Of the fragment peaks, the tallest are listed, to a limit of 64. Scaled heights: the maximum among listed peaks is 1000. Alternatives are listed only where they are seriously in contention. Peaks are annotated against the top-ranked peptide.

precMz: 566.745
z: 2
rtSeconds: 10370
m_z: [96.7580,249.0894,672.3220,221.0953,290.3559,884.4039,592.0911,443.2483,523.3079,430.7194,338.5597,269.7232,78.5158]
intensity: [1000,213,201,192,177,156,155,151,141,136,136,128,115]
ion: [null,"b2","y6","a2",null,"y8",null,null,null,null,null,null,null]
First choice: M(ox)TPDPDDPTK [tentative]
Observed mass: 1131.475 Da

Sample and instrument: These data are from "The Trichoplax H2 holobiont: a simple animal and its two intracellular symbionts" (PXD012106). This one is from Trichoplax sp. H2. Conditions of this sample: material: whole animals. Proteins were subjected to digestion with trypsin. Fragmentation was carried out by HCD, with Q Exactive as the instrument.